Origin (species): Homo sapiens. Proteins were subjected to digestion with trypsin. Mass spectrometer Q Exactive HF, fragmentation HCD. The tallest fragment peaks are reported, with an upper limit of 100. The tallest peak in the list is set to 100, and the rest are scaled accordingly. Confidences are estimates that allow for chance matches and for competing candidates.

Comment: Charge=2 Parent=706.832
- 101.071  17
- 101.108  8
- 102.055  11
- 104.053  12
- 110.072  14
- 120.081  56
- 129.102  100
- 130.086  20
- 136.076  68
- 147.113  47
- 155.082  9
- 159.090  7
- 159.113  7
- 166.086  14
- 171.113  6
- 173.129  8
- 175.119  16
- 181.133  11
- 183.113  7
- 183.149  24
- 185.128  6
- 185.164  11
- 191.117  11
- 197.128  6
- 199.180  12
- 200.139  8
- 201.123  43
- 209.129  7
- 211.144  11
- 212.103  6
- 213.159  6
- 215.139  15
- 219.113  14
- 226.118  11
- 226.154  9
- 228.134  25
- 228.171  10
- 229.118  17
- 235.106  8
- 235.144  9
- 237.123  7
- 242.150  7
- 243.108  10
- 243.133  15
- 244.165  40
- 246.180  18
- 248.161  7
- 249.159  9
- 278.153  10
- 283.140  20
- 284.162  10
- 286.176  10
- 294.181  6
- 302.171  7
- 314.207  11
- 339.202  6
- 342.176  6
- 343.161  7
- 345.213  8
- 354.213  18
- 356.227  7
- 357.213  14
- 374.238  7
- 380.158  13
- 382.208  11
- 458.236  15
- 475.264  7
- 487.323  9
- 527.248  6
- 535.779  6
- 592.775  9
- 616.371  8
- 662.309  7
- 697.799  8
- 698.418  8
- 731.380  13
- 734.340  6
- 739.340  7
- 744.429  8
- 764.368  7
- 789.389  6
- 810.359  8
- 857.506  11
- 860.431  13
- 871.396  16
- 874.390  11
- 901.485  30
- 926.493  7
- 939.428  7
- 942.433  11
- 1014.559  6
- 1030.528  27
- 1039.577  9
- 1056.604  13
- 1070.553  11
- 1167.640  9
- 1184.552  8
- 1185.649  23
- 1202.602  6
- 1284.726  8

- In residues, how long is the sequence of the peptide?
  A total of 12 residues.

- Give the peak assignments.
  - y1, 147.11
- y2, 244.17
- y3, 345.21
- y6, 734.34
- y7, 871.40
- y8, 942.43
- y10(2+), 592.78
- b2, 229.12
- b3, 343.16
- b7, 810.36
- y1-H2O, 129.10
- y1-NH3, 130.09
- y2-H2O, 226.15
- a2, 201.12
- imm(Q), 101.07
- imm(K), 101.11
- imm(E), 102.06
- imm(M), 104.05
- imm(H), 110.07

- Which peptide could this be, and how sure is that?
  DLNQAHMEETPK
Estimated probability: 0.99
Next best: none

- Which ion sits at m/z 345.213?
  The signal at m/z 345.213 is annotated y3: the last 3 residues (TPK), charge 1+.

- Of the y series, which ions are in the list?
  y1, y2, y3, y6, y7, y8 and y10.